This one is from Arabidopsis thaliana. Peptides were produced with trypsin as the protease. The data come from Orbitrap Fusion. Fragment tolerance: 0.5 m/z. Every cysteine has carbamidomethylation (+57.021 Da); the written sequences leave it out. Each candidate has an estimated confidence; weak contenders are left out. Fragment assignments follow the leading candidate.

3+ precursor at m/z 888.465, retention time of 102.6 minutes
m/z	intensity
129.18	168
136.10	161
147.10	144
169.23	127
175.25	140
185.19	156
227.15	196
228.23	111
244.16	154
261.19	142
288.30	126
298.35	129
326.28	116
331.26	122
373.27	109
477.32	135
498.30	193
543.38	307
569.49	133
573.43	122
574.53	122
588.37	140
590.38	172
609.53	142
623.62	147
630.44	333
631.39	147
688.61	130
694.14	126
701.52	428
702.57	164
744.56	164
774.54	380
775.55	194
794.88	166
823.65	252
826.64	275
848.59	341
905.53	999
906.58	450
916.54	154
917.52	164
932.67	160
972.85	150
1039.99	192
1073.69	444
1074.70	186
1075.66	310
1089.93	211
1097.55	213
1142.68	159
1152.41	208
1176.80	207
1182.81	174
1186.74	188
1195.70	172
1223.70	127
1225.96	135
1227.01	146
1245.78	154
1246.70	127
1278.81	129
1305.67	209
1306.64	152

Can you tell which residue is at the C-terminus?
K (lysine).

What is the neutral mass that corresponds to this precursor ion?
2662.373 Da, the result of (m/z minus 1.00728) times 3.

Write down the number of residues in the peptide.
Number of residues: 25.

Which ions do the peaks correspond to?
147.10 = y1 +K; 331.26 = y3 +LA; 543.38 = y5 +PD; 630.44 = y6 +S; 701.52 = y7 +A; 848.59 = y8 +F; 905.53 = y9 +G; 1075.66 = y11 +GI; 1176.80 = y12 +T; 1305.67 = y13 +E; 1245.78 = b11; 623.62 = b11++; 744.56 = b13++ +IE; 794.88 = b14++ +T; 823.65 = b15++ +G; 1223.70 = b23++; 129.18 = y1-H2O; 631.39 = y6 M+1; 702.57 = y7 M+1; 906.58 = y9 M+1; 1246.70 = b11 M+1; 1306.64 = y13 M+1

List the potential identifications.
1. LTM(+15.99)EDLAVDKIIETGIGFASPDLAK	0.98

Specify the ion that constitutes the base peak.
At m/z 905.53: y9, corresponding to the last 9 residues (GFASPDLAK), charge 1+.

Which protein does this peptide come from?
Probable galactinol--sucrose galactosyltransferase 5 (RFS5, Q9FND9), residues 368 to 392; the same sequence is also encoded elsewhere (other genes: 3).

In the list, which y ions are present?
y1, y3, y5, y6, y7, y8, y9, y11, y12 and y13.